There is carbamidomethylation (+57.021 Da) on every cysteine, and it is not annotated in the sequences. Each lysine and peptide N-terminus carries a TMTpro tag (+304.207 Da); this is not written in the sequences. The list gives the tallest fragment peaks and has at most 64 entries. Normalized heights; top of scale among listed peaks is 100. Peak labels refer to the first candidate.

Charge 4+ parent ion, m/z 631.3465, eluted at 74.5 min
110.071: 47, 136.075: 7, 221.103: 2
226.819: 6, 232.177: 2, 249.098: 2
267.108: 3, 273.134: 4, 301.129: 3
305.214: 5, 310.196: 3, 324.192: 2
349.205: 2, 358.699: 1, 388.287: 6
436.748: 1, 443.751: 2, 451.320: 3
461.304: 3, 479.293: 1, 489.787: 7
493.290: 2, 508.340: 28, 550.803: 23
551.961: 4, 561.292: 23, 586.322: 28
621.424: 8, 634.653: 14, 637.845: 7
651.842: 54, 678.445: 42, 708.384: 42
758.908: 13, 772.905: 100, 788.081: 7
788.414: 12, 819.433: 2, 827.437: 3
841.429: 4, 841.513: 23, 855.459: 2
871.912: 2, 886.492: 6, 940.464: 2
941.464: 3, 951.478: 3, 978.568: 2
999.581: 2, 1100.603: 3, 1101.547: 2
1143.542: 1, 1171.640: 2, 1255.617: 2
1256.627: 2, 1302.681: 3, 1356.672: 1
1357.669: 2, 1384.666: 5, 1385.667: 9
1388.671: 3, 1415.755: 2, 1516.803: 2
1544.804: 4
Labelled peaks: 508.340 y2, 621.424 y3, 678.445 y4, 841.513 y5, 978.568 y6, 489.787 y6^2, 324.192 b3^2, 436.748 b5^2, 493.290 b6^2, 1100.603 b7, 550.803 b7^2, 1171.640 b8, 586.322 b8^2, 1302.681 b9, 651.842 b9^2, 1415.755 b10, 708.384 b10^2, 1544.804 b11, 772.905 b11^2, 841.429 b12^2, 561.292 b12^3, 951.478 b14^2, 634.653 b14^3, 855.459 b5-NH3, 1516.803 a11, 249.098 int EH-H2O, 267.108 int EH, 273.134 int HY-CO, 301.129 int HY, 110.071 immonium H, 136.075 immonium Y, 305.214 tag ion
Proposed peptide: GREPQLDAMLEHYGIKG (very strong)
Precursor mass error: -1.6 ppm
Residues the ladder does not order: G1-E3, P4-Q5, K16-G17

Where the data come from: The peptides result from digestion with trypsin. Instrument for these spectra: Orbitrap Fusion Lumos.